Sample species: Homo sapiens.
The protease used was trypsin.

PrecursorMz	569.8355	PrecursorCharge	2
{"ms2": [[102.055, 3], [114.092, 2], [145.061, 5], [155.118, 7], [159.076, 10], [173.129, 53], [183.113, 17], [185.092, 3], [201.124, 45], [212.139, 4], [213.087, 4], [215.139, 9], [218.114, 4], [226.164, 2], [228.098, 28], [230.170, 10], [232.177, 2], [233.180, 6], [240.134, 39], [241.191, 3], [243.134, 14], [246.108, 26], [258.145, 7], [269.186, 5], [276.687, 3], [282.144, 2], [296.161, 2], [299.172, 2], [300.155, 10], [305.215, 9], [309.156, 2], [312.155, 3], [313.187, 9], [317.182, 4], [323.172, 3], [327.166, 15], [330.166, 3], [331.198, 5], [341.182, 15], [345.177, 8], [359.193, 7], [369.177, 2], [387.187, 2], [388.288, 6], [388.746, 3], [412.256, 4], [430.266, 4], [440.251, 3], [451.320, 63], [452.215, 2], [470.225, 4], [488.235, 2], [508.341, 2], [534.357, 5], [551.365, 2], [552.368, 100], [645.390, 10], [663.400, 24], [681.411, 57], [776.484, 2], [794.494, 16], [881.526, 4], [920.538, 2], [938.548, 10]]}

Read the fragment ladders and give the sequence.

A neutral mass of 1137.656 Da follows from the precursor at m/z 569.8355 with charge 2+.

The y series goes from the C-terminus, and its starting value is water plus a proton (19.018):
y1 451.320: +432.302 = K(+304.21)
y2 552.368: +101.048 = T
y3 681.411: +129.043 = E
y4 794.494: +113.083 = L/I
y5 881.526: +87.032 = S
y6 938.548: +57.022 = G
Beyond the last y ion, up to the whole peptide (MH+): 200.12 = possibly L/I + S, or T + V (order not shown)

Stepping through the b ions from the N-terminus, beginning from a proton (1.007):
b2 201.124: +200.117 = possibly L/I + S, or T + V (order not shown)
b3 258.145: +57.021 = G
b4 345.177: +87.032 = S

What the steps support is <gap 200.117>GSLETK[+304.2071]; they leave the rest open. I and L are not distinguished.

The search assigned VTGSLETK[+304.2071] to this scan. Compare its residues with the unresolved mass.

200.117: VT, 200.116 by calculation
The peptide's calculated mass is 1137.657 Da.

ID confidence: 99%
Annotated peaks:
102.055 imm(E)
145.061 int GS
159.076 int TG
173.129 a2
183.113 b2-H2O
201.124 b2
215.139 int LE-CO
228.098 int TGS-H2O
240.134 b3-H2O
243.134 int LE
246.108 int TGS
258.145 b3
305.215 cleaved tag
312.155 int SLE-H2O
317.182 a4
327.166 b4-H2O
330.166 int SLE
345.177 b4
359.193 int TGSL
387.187 int GSLE
388.746 y4-H2O²⁺
440.251 b5-H2O
451.320 y1
534.357 y2-H2O
552.368 y2
663.400 y3-H2O
681.411 y3
776.484 y4-H2O
794.494 y4
881.526 y5
920.538 y6-H2O
938.548 y6